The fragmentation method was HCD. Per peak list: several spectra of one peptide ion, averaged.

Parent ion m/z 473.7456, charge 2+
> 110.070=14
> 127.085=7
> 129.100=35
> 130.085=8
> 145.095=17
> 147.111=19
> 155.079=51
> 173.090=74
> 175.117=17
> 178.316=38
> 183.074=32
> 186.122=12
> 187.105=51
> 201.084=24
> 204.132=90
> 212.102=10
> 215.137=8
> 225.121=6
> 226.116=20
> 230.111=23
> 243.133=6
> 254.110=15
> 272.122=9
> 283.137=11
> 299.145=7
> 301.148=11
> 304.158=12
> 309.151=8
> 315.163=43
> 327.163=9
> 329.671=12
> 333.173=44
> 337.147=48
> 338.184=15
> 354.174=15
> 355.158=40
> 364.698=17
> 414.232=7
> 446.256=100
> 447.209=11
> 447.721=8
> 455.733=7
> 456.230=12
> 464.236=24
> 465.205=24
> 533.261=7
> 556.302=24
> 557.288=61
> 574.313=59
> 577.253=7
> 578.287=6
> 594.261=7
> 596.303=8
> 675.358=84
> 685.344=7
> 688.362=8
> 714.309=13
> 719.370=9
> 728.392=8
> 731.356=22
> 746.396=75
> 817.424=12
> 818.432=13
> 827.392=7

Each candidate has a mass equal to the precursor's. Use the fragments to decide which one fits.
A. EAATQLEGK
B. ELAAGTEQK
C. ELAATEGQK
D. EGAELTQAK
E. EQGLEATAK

Answer: A
b and y ions matched in the spectrum: 11 for A, 3 for B, 3 for C, 2 for D and 2 for E.

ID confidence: 0.99
Fragment ions: y1-H2O = 129.100 | y1-NH3 = 130.085 | y1 = 147.111 | a2 = 173.090 | b2-H2O = 183.074 | y2-H2O = 186.122 | y2-NH3 = 187.105 | b2 = 201.084 | y2 = 204.132 | internal TQ-H2O = 212.102 | internal LE-CO = 215.137 | internal LE-H2O = 225.121 | internal TQ = 230.111 | internal LE = 243.133 | b3-H2O = 254.110 | b3 = 272.122 | internal ATQ-H2O = 283.137 | internal ATQ = 301.148 | y3-H2O = 315.163 | y6-NH3^2 = 329.671 | y3 = 333.173 | y6^2 = 338.184 | b4-H2O = 355.158 | y7-H2O^2 = 364.698 | internal ATQL = 414.232 | y4 = 446.256 | y5-H2O = 556.302 | y5-NH3 = 557.288 | y5 = 574.313 | b6-H2O = 596.303 | y6 = 675.358 | y7-H2O = 728.392 | y7 = 746.396 | y8 = 817.424 | y8 13C = 818.432